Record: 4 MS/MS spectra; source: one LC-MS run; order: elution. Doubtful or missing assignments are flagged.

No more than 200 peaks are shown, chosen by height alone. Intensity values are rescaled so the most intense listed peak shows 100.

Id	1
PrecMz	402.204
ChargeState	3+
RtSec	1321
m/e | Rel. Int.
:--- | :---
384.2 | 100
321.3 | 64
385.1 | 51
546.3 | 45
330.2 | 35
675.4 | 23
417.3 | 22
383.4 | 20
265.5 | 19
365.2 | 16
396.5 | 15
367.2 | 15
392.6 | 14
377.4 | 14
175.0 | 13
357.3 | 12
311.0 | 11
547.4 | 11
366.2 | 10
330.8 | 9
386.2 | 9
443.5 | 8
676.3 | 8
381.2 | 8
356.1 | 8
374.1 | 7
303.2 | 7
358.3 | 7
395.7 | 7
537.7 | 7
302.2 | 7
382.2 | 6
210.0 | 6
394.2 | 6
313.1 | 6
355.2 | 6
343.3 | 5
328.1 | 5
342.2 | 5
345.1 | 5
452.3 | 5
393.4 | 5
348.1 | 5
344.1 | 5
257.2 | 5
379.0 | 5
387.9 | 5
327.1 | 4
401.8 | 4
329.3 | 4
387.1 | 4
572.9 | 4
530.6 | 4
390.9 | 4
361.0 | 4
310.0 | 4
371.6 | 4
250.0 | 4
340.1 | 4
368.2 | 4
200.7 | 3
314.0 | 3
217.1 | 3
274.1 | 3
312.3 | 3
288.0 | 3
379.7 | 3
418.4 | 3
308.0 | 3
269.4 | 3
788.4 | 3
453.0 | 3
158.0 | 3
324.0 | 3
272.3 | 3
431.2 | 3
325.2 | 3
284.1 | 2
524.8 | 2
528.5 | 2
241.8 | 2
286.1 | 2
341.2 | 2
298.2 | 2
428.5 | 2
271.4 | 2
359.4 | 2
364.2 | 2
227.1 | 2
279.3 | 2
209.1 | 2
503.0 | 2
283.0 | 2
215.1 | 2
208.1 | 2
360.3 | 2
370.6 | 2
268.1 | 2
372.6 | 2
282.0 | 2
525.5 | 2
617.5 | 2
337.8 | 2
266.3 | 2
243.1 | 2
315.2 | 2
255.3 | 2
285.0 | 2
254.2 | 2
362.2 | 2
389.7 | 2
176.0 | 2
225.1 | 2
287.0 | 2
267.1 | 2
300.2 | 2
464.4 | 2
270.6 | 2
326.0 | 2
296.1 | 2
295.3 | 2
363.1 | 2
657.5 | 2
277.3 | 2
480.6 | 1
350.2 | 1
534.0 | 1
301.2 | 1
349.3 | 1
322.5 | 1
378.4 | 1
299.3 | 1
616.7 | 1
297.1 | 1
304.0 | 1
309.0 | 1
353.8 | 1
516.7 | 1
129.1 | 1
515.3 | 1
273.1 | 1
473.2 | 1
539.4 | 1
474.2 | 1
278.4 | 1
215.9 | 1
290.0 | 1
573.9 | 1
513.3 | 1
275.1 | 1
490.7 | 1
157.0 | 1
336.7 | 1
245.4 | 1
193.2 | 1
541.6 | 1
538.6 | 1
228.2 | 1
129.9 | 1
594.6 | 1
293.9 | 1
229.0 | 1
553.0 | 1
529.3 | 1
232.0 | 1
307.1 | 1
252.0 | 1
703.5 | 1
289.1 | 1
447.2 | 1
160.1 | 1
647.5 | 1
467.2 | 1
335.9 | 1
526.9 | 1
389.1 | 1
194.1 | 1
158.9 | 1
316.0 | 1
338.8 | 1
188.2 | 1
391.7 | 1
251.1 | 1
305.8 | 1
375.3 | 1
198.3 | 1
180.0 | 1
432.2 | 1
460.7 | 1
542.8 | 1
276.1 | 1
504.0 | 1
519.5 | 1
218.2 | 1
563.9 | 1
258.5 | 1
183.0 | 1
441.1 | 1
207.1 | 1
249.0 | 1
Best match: MEREIEELR 0.70 / another sequence or form 0.30
Marked peaks: 417.3 y3, 321.3 b5-H2O²⁺ or y5-H2O²⁺, 330.2 b5²⁺ or y5²⁺, 546.3 y4 or b4, 396.5 p-H2O³⁺, 418.4 y3 13C

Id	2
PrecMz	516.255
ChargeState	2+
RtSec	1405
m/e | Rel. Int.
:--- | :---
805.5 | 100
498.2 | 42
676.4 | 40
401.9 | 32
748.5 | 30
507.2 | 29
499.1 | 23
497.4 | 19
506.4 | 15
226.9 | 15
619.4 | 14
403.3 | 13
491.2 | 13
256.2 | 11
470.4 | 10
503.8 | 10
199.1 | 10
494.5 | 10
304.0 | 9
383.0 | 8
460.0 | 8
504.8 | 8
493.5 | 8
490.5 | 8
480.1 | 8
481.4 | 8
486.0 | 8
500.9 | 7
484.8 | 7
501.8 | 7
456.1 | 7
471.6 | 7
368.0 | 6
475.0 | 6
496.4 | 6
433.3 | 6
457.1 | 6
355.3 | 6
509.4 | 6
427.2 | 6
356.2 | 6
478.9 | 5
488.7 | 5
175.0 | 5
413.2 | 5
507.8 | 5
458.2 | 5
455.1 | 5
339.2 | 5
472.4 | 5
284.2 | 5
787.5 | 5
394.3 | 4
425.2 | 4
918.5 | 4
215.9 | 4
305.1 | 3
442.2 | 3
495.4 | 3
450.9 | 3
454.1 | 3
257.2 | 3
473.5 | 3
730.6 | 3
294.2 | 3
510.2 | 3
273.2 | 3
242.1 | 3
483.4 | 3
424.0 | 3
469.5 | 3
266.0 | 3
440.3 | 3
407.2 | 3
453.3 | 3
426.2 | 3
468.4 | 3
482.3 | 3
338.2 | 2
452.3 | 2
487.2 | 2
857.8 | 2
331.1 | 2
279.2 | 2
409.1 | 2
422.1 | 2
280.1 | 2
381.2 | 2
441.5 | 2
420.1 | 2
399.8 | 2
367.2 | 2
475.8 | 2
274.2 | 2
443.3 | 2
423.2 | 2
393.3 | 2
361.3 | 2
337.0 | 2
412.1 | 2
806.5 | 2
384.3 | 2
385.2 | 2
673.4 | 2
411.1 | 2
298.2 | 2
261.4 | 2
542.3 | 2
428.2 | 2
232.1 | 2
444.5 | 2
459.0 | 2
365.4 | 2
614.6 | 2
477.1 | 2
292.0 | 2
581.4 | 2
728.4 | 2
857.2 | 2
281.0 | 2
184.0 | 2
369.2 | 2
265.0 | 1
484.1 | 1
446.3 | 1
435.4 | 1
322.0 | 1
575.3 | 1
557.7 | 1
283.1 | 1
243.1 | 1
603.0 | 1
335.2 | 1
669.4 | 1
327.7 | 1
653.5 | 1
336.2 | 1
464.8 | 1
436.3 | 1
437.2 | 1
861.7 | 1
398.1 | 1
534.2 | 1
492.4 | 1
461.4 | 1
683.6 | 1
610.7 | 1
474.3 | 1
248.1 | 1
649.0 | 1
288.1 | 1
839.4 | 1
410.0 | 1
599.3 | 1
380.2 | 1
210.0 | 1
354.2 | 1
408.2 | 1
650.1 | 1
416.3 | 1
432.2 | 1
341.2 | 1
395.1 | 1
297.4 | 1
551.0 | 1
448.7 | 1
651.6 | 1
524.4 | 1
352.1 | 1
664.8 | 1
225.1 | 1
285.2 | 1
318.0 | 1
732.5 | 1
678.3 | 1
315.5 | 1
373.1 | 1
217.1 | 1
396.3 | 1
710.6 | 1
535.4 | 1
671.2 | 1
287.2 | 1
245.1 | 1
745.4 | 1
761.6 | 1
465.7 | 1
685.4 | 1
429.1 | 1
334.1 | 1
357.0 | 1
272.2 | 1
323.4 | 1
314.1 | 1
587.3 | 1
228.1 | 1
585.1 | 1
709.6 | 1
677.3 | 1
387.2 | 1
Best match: LLEGEE[+57.0215]ER 0.30 / LLEGEEE[+57.0215]R 0.25 / LLEGE[+57.0215]EER 0.20 / another sequence or form 0.25
Marked peaks (top candidate): 304.0 y2, 490.5 y3, 619.4 y4, 676.4 y5, 805.5 y6, 403.3 y6²⁺, 918.5 y7, 460.0 y7²⁺, 199.1 a2, 507.2 p-H2O²⁺, 677.3 y5 13C, 806.5 y6 13C

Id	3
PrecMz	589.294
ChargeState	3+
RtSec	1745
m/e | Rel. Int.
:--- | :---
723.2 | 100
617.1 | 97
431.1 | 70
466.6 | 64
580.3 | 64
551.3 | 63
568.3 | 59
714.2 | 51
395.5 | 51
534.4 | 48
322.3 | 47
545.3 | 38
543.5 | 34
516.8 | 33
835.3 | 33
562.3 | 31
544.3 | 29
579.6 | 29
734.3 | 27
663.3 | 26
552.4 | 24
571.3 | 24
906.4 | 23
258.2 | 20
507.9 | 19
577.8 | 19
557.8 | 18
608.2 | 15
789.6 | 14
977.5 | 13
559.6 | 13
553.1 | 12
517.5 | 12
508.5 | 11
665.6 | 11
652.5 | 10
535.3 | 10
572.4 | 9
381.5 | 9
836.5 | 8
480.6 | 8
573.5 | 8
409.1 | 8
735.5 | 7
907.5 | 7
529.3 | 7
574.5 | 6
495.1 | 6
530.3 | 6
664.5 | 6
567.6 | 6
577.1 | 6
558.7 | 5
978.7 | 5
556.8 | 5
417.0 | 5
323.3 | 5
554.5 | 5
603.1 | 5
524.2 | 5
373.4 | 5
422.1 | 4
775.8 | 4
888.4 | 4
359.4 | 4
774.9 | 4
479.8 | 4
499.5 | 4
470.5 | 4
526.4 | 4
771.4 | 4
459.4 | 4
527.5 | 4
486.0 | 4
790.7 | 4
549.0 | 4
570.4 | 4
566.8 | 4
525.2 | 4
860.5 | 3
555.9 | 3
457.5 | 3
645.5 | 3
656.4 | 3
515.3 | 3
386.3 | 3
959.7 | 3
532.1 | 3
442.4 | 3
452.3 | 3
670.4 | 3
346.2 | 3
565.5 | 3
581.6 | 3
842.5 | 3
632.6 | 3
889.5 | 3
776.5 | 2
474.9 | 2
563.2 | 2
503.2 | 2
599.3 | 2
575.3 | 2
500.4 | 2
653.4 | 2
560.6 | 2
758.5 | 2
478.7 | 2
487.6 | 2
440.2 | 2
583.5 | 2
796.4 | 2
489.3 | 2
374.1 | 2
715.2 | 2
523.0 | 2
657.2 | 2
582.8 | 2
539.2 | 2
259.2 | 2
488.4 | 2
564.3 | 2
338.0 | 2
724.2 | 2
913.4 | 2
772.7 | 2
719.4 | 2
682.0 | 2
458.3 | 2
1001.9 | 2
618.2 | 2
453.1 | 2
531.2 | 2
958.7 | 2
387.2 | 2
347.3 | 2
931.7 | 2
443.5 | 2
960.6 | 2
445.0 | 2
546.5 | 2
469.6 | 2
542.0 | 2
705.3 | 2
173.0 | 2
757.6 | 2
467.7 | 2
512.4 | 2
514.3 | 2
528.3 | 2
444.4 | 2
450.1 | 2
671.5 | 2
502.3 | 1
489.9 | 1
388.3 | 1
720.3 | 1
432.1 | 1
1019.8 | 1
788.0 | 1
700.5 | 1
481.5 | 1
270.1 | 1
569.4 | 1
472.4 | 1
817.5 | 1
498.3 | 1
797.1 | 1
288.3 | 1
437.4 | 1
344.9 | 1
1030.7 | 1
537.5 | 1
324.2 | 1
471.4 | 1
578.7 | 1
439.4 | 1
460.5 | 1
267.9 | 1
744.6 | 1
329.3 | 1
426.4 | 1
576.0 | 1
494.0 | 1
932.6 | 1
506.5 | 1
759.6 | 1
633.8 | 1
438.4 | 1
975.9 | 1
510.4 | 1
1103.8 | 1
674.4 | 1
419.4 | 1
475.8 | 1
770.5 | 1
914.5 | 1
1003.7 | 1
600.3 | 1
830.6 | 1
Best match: N[+0.9840]GRLPLHAATAEPDM[+15.9949]R 0.95
Modified residues: deamidation on N1 and oxidation on M15
Monoisotopic mass: 1764.8577 Da
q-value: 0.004
Species: Homo sapiens
Residues the ladder does not order: G2-L6, M15-R16
Marked peaks: 322.3 y2, 534.4 y4, 663.3 y5, 734.3 y6, 835.3 y7, 906.4 y8, 977.5 y9, 557.8 y10²⁺, 551.3 y15³⁺, 652.5 b6, 395.5 b7²⁺, 860.5 b8, 431.1 b8²⁺, 466.6 b9²⁺, 516.8 b10²⁺, 617.1 b12²⁺, 665.6 b13²⁺, 723.2 b14²⁺, 771.4 b7-H2O, 842.5 b8-H2O, 507.9 b10-H2O²⁺, 543.5 b11-H2O²⁺, 535.3 y4 13C, 653.4 b6 13C, 664.5 y5 13C, 735.5 y6 13C, 836.5 y7 13C, 907.5 y8 13C, 978.7 y9 13C

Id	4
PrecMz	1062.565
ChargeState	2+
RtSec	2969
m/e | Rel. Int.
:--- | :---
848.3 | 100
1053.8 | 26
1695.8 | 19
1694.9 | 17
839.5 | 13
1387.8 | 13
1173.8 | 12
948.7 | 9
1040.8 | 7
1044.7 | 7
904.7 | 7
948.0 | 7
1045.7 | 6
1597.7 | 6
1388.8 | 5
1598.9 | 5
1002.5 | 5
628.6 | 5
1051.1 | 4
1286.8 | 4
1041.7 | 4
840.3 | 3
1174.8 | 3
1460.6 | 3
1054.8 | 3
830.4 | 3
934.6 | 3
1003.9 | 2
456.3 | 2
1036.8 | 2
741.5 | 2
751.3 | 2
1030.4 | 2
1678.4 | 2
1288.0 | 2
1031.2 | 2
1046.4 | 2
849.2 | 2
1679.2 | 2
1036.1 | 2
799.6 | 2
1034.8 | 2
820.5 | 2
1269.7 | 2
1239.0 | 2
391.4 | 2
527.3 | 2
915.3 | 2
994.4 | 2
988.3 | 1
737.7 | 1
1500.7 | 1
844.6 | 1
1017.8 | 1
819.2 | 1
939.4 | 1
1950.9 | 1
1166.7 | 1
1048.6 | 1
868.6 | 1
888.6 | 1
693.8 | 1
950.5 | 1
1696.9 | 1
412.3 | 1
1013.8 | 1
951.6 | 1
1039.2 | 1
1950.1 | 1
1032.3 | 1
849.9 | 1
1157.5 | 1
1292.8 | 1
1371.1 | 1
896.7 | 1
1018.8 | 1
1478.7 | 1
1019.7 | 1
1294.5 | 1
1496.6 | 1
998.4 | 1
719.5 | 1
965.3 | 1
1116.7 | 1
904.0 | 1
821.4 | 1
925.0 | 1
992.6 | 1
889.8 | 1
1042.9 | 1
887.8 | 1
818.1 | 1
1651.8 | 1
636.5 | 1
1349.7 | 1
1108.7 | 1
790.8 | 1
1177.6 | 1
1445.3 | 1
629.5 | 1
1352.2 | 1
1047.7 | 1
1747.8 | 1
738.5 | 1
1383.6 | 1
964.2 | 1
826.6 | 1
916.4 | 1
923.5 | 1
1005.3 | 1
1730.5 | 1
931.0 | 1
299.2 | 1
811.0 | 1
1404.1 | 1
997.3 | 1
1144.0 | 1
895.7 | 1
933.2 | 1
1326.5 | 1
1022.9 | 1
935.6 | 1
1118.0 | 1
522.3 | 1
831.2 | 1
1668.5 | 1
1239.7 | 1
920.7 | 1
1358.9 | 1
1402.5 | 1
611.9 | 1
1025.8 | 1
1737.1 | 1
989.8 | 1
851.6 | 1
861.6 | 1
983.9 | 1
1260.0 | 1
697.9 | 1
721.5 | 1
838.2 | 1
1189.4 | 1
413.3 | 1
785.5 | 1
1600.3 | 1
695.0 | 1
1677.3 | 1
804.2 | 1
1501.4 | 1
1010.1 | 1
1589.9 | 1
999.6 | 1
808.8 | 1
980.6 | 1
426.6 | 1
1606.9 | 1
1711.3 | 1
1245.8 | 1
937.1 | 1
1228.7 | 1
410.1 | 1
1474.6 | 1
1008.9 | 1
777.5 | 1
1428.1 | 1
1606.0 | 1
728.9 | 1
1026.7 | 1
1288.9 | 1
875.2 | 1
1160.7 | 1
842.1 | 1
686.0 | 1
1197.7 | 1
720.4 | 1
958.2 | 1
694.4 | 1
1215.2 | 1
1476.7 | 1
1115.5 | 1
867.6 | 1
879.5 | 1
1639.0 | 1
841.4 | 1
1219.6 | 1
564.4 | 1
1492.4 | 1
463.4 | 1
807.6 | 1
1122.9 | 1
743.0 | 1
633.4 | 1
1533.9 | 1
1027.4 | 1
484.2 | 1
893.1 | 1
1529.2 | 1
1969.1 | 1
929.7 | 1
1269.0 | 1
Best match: TQSLPPITLGNNFLTASH[+57.0215]R 0.70 / another sequence or form 0.30
Marked peaks: 456.3 y3, 628.6 y5, 741.5 y6, 1002.5 y8, 1173.8 y10, 1286.8 y11, 1387.8 y12, 751.3 y13²⁺, 1694.9 y15, 848.3 y15²⁺, 904.7 y16²⁺, 948.0 y17²⁺, 934.6 b9-NH3, 1053.8 p-H2O²⁺, 629.5 y5 13C, 935.6 b9-NH3 13C, 1174.8 y10 13C, 1388.8 y12 13C, 1695.8 y15 13C

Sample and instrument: Sample species: Homo sapiens. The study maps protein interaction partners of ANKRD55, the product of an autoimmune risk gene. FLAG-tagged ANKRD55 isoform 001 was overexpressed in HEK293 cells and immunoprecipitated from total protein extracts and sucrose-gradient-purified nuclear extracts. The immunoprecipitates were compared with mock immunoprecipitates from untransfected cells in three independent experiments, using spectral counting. Sample details: strain: HEK293; material: cells; genotype: overexpression of FLAG-ANKRD55 isoform 001; extract: nuclear extract, FLAG immunoprecipitate; method: nanoLC-MS/MS, LTQ Orbitrap XL, DDA CID. Digest: trypsin. How were the ions fragmented? By CID. The fragment scans are low resolution (about ±0.5 m/z).